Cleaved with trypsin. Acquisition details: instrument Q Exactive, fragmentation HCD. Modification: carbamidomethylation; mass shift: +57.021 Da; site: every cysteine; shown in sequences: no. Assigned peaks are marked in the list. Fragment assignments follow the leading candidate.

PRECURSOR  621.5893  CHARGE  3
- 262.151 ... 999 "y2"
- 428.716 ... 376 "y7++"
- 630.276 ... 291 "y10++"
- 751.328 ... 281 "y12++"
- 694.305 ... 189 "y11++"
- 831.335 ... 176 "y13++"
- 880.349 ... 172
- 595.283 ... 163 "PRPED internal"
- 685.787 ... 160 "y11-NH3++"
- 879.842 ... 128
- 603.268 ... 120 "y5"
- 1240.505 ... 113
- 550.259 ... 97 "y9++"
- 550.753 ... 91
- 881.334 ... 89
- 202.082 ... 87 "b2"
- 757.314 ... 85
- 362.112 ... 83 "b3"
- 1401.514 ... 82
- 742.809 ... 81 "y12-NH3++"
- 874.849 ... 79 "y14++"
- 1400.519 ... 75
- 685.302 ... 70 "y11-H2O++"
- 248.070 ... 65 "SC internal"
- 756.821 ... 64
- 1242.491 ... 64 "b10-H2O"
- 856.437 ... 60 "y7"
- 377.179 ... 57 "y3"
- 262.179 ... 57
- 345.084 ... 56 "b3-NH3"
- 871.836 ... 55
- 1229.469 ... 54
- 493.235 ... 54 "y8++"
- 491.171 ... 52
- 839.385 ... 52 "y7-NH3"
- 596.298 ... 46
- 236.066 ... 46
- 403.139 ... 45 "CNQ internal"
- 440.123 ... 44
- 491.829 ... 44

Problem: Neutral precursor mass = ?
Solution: That works out to 1861.746 Da: (m/z − 1.00728) × 3.

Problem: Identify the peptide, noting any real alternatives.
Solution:
1) NSCNQCNEPRPEDSR [0.99]

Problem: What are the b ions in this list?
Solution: b2 and b3.

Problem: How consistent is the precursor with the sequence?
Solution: Against the calculated m/z of 621.5883, the error is +1.6 ppm.